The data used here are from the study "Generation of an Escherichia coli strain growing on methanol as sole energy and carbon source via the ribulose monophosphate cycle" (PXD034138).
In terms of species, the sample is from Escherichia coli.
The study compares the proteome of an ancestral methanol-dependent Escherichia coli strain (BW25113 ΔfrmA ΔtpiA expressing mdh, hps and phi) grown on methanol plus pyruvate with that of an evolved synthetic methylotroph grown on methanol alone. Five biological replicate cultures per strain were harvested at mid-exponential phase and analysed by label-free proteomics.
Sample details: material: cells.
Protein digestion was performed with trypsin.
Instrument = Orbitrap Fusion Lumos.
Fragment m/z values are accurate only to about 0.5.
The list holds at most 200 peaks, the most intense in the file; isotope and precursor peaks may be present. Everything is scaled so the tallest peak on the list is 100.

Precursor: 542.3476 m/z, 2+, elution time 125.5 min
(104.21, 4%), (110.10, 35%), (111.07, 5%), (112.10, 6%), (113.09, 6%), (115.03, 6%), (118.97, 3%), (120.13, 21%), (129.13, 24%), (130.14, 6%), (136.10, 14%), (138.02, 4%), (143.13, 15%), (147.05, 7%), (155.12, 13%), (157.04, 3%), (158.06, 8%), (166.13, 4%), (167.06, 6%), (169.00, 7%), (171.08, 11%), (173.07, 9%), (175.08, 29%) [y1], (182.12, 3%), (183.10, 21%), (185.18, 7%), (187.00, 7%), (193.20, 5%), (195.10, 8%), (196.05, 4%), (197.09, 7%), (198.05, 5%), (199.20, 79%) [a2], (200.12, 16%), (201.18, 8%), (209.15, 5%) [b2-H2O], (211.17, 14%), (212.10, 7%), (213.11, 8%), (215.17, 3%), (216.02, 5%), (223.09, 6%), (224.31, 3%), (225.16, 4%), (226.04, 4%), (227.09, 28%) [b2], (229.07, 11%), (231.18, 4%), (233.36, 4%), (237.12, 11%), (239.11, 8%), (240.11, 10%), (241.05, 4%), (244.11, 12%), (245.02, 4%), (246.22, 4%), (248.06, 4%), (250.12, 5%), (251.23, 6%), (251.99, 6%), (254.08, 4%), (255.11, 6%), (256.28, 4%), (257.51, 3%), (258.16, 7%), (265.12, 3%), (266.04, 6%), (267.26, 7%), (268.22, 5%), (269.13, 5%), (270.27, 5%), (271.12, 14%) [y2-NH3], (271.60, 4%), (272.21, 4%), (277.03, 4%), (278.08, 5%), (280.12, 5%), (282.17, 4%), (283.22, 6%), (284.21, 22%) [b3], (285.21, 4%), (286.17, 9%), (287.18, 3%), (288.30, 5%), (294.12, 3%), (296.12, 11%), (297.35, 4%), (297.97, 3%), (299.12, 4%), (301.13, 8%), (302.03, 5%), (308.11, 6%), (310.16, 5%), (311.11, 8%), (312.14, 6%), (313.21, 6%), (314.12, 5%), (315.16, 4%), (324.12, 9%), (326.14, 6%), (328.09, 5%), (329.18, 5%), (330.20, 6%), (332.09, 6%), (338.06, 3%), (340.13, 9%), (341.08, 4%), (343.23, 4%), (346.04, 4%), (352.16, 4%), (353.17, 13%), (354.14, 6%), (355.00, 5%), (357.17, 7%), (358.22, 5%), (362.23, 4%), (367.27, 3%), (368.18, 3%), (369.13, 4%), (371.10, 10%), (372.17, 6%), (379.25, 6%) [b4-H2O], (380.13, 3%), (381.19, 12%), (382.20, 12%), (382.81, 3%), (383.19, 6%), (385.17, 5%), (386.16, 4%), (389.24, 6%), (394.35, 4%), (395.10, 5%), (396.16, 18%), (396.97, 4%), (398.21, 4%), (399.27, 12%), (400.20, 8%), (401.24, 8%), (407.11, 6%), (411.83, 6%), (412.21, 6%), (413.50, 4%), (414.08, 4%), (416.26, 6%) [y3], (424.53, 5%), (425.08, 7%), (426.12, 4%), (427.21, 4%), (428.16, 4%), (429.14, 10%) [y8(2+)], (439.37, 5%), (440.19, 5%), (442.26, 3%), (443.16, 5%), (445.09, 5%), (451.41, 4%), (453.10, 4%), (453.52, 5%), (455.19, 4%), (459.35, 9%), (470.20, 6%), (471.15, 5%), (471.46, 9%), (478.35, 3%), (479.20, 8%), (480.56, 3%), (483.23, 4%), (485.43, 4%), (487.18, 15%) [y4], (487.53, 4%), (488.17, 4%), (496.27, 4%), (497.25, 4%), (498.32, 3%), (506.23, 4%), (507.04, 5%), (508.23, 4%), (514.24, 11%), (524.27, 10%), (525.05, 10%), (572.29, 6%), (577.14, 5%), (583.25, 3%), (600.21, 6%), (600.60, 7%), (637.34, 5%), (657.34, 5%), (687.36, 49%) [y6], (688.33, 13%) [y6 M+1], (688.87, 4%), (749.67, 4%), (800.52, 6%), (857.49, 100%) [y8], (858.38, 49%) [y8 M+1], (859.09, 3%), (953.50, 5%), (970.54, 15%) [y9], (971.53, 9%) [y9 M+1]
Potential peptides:
#1 ILGISLAQLR (confidence 99%)
PTMs: none
Chemical formula: C49H90N14O13
Calculated monoisotopic mass: 1082.6812 Da
Error: -0.5 ppm
Intensity explained: 28%
Protein: Uncharacterized transcriptional regulator YjhU (yjhU, P39356)
Organism: Escherichia coli
Observed mass: 1082.681 Da
Order not shown by the fragments: S5-L6, Q8-L9